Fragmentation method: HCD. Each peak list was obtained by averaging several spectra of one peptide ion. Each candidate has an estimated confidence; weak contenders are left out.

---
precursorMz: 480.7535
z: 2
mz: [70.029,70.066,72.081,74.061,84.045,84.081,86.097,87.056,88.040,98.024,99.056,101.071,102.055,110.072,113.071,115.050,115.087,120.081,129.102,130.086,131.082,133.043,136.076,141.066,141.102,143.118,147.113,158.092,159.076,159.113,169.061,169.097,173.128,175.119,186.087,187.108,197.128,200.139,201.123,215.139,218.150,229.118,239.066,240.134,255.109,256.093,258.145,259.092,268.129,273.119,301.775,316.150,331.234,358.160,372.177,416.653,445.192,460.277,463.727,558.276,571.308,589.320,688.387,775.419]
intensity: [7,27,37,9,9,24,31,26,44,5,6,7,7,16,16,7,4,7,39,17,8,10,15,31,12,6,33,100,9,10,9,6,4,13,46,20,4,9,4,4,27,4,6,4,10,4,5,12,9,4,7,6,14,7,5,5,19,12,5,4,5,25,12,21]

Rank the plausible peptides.
NASVEEIAK - very strong

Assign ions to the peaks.
* 72.081 = imm V
* 84.045 = imm E-H2O
* 84.081 = imm K-NH3
* 86.097 = imm L/I
* 87.056 = a1
* 102.055 = imm E
* 129.102 = y1-H2O
* 130.086 = y1-NH3
* 131.082 = internal AS-CO
* 141.066 = internal AS-H2O
* 147.113 = y1
* 158.092 = a2
* 159.076 = internal AS
* 159.113 = internal SV-CO
* 169.061 = b2-NH3
* 169.097 = internal SV-H2O
* 186.087 = b2
* 187.108 = internal SV
* 200.139 = y2-H2O
* 201.123 = y2-NH3
* 218.150 = y2
* 229.118 = internal VE
* 240.134 = internal ASV-H2O
* 255.109 = b3-H2O
* 256.093 = b3-NH3
* 258.145 = internal ASV
* 259.092 = internal EE
* 273.119 = b3
* 316.150 = internal SVE
* 331.234 = y3
* 358.160 = internal VEE
* 372.177 = internal EEI
* 445.192 = internal SVEE
* 460.277 = y4
* 571.308 = y5-H2O
* 589.320 = y5
* 688.387 = y6
* 775.419 = y7

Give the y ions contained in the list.
y1, y2, y3, y4, y5, y6 and y7.

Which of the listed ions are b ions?
b2 and b3.

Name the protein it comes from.
UvrABC system protein C (uvrC, P0A8G0), residues 584 to 592.